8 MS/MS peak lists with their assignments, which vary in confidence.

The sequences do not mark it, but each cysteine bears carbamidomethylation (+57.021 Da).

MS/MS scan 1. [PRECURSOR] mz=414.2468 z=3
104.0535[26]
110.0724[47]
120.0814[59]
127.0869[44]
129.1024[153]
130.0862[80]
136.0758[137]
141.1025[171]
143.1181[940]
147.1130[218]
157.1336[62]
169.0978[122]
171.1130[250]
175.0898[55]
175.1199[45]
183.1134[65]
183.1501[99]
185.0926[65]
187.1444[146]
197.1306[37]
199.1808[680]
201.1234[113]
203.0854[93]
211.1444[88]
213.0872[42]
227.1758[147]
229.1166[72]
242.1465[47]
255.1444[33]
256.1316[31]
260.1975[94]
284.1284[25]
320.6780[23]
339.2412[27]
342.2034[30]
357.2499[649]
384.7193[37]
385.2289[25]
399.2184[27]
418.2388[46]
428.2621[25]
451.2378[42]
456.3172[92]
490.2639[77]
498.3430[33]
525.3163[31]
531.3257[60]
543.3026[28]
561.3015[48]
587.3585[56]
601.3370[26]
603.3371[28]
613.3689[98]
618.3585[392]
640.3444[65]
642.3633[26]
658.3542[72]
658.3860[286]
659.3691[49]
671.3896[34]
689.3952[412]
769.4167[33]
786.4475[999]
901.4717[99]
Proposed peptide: LLIDPASIRDK (0.99)
Mods: none
Theoretical neutral mass: 1239.7187 Da
Species: Rattus norvegicus
Assignments: 129.1024 y1-H2O | 130.0862 y1-NH3 | 141.1025 internal PA-CO | 147.1130 y1 | 169.0978 internal PA | 183.1134 internal SI-H2O | 185.0926 internal DP-CO | 199.1808 a2 | 201.1234 internal SI | 213.0872 internal DP | 227.1758 b2 | 229.1166 internal ID | 256.1316 internal PAS | 342.2034 internal LID | 384.7193 y7-H2O++ | 418.2388 y3 | 428.2621 internal ASIR | 451.2378 y8++ | 525.3163 internal PASIR | 531.3257 y4 | 601.3370 y5-NH3 | 618.3585 y5 | 640.3444 internal PASIRD | 671.3896 y6-H2O | 689.3952 y6 | 769.4167 y7-NH3 | 786.4475 y7 | 901.4717 y8

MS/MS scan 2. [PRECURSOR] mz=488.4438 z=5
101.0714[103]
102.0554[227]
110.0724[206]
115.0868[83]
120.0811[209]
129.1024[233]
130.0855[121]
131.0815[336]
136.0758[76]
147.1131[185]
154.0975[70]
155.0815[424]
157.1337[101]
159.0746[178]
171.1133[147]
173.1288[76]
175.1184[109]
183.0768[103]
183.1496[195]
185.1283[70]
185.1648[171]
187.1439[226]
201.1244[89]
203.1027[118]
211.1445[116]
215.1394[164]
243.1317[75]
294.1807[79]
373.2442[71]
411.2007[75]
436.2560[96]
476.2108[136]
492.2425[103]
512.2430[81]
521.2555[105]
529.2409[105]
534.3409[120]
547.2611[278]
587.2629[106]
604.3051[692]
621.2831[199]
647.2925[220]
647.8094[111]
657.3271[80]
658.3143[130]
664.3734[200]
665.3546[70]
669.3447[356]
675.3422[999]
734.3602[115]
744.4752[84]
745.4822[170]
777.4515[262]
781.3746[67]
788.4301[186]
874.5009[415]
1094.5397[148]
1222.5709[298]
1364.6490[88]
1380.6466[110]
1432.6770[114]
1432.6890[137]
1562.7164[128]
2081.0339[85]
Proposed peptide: QASAAEDHIRELEEALAGERDK (0.60); alternatively none of these (0.40)
Assignments: 101.0714 a1 | 102.0554 imm E | 110.0724 imm H | 129.1024 y1-H2O | 130.0855 y1-NH3 | 147.1131 y1 | 183.0768 b2-NH3 | 411.2007 b5-H2O | 604.3051 y5 | 657.3271 y6-H2O | 658.3143 y6-NH3 | 675.3422 y6 | 781.3746 b14-H2O++ | 788.4301 y7 | 1432.6770 b13-H2O | 1562.7164 b14-NH3 | 2081.0339 y18

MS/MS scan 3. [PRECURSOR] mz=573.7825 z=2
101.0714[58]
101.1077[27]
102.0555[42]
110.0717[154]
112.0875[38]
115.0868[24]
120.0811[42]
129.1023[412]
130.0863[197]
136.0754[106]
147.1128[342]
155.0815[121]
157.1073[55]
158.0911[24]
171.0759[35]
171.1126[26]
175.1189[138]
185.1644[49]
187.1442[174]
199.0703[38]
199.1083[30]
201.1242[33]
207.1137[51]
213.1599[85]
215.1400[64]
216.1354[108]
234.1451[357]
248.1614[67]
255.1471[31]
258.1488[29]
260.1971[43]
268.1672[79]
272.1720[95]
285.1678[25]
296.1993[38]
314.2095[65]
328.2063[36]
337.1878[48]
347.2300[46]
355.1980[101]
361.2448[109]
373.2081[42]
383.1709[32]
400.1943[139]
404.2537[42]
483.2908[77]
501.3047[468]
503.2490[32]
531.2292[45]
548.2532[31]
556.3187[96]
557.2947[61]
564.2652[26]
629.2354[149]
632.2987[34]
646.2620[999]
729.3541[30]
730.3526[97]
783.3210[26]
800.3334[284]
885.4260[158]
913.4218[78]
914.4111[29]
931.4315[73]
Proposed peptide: RQDMDPGLSK (0.99)
Mods: none
Theoretical neutral mass: 1145.5499 Da
Species: Rattus norvegicus
Assignments: 101.0714 imm Q | 101.1077 imm K | 112.0875 imm R-NH3 | 129.1023 y1-H2O | 130.0863 y1-NH3 | 147.1128 y1 | 155.0815 internal PG | 171.1126 internal GL | 201.1242 internal LS | 216.1354 y2-H2O | 234.1451 y2 | 268.1672 internal PGL | 285.1678 b2 | 347.2300 y3 | 355.1980 internal PGLS | 383.1709 b3-NH3 | 400.1943 b3 | 404.2537 y4 | 483.2908 y5-H2O | 501.3047 y5 | 531.2292 b4 | 629.2354 b5-NH3 | 646.2620 b5 | 729.3541 y7-H2O | 730.3526 y7-NH3 | 800.3334 b7 | 885.4260 a8 | 913.4218 b8

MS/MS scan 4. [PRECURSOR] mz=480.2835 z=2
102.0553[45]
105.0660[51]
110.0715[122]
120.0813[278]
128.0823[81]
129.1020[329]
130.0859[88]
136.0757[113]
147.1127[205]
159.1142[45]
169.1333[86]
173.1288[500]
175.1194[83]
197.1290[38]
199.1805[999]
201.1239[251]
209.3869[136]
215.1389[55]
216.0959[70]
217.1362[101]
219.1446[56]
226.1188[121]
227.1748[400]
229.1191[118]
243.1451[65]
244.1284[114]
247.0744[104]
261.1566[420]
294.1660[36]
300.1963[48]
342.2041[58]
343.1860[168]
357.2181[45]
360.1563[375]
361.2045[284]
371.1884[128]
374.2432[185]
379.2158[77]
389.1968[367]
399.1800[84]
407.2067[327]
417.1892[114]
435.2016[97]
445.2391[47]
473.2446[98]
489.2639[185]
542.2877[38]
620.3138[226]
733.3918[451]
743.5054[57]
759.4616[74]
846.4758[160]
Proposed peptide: LIFPEVNK (0.98)
Mods: none
Theoretical neutral mass: 958.5488 Da
Assignments: 102.0553 imm E | 120.0813 imm F | 129.1020 y1-H2O | 130.0859 y1-NH3 | 147.1127 y1 | 199.1805 a2 | 227.1748 b2 | 243.1451 y2-H2O | 244.1284 y2-NH3 | 261.1566 y2 | 374.2432 b3 | 489.2639 y4 | 733.3918 y6 | 846.4758 y7

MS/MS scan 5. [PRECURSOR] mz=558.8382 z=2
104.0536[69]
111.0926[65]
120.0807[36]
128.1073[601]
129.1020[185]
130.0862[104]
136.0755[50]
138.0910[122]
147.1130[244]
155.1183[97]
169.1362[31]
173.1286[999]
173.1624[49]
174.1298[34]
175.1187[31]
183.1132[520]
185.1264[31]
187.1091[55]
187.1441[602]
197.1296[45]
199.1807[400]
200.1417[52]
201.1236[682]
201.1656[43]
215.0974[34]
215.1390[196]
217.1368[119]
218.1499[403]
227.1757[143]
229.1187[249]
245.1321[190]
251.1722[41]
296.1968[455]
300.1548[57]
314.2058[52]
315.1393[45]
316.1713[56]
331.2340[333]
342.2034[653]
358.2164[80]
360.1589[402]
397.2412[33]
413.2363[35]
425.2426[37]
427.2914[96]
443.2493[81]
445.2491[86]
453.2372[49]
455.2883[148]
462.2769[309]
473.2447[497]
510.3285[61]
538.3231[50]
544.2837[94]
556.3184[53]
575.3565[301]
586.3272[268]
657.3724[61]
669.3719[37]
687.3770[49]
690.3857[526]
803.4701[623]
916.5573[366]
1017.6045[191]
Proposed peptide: VTLLDIMIAK (0.99)
Mods: none
Theoretical neutral mass: 1115.6624 Da
Species: Rattus norvegicus
Assignments: 104.0536 imm M | 129.1020 y1-H2O | 130.0862 y1-NH3 | 147.1130 y1 | 173.1286 a2 | 174.1298 a2 iso1 | 183.1132 b2-H2O | 187.1441 internal TL-CO | 197.1296 internal TL-H2O | 199.1807 internal LL-CO | 201.1236 b2 | 215.1390 internal TL | 217.1368 internal IM-CO | 218.1499 y2 | 227.1757 internal LL | 229.1187 internal LD | 245.1321 internal IM | 296.1968 b3-H2O | 314.2058 b3 | 316.1713 internal MIA | 331.2340 y3 | 342.2034 internal LLD | 358.2164 internal IMI | 360.1589 internal DIM | 427.2914 b4 | 443.2493 internal TLLD | 445.2491 y4-NH3 | 455.2883 internal LLDI | 462.2769 y4 | 473.2447 internal LDIM | 575.3565 y5 | 690.3857 y6 | 803.4701 y7 | 916.5573 y8 | 1017.6045 y9

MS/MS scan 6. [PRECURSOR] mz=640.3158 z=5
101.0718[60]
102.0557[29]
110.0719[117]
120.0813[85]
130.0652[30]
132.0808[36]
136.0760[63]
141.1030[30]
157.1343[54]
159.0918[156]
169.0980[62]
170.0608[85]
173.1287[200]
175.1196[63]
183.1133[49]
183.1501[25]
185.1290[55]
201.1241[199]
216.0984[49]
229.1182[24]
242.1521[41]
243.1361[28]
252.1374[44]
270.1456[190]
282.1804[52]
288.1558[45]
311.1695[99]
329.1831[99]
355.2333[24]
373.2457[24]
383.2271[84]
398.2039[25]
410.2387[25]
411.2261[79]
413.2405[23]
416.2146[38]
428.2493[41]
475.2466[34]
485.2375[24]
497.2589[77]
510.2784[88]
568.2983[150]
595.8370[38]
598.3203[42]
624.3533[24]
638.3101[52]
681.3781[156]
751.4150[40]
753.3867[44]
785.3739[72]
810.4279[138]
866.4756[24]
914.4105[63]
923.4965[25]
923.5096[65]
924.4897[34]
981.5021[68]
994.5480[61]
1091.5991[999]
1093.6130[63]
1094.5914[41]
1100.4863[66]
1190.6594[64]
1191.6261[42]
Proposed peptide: WQAQHLATPLAFAHNPSQVWEFYHYR (0.60); alternatively none of these (0.40)
Assignments: 101.0718 imm Q | 102.0557 imm E | 110.0719 imm H | 120.0813 imm F | 136.0760 imm Y | 159.0918 imm W | 175.1196 y1 | 475.2466 y3 | 638.3101 y4 | 785.3739 y5 | 914.4105 y6 | 1100.4863 y7

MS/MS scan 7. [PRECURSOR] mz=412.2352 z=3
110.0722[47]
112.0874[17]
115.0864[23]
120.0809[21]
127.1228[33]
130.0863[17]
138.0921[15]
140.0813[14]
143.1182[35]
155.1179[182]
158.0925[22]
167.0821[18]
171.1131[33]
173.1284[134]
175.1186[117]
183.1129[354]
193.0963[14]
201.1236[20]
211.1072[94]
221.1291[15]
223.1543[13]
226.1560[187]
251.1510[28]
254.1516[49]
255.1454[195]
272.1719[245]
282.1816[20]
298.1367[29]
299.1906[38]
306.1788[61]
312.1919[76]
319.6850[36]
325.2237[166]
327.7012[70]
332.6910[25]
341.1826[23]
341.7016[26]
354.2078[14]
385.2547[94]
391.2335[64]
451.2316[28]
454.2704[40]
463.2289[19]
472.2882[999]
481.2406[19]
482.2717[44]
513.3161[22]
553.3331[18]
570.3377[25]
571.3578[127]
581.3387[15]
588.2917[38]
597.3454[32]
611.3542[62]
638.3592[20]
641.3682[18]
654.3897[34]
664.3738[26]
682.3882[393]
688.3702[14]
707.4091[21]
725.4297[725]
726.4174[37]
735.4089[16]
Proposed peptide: GAAQPSLPQLPR (0.90)
Mods: none
Theoretical neutral mass: 1233.6830 Da
Species: Rattus norvegicus
Assignments: 112.0874 imm R-NH3 | 158.0925 y1-NH3 | 175.1186 y1 | 255.1454 y2-NH3 | 272.1719 y2 | 385.2547 y3 | 454.2704 y8++ | 513.3161 y4

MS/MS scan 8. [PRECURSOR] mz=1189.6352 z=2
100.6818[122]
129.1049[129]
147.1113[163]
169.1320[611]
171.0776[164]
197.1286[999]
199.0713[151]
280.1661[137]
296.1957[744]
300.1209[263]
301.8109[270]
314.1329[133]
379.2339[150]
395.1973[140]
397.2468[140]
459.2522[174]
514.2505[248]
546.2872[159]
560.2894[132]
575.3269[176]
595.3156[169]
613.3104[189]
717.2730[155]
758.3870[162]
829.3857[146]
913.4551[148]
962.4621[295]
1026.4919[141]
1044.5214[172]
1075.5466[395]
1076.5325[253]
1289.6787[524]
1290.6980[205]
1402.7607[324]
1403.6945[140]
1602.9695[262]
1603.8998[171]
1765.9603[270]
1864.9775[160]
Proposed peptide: TSEPVVYSLITLLEEESEIVK (0.90)
Mods: none
Theoretical neutral mass: 2377.2516 Da
Species: Rattus norvegicus
Assignments: 147.1113 y1 | 171.0776 b2-H2O | 296.1957 internal PVV | 300.1209 b3-H2O | 314.1329 internal SEP | 514.2505 b5 | 546.2872 internal PVVYS | 595.3156 b6-H2O | 613.3104 b6 | 962.4621 y8 | 1075.5466 y9 | 1289.6787 y11 | 1402.7607 y12 | 1765.9603 y15

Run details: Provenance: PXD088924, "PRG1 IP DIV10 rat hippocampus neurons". The sample under study is from Rattus norvegicus. Protein cleavage by trypsin. The peptides were measured on Q Exactive HF-X. Processing: isotope clusters collapsed and converted to charge 1; other peaks left as measured.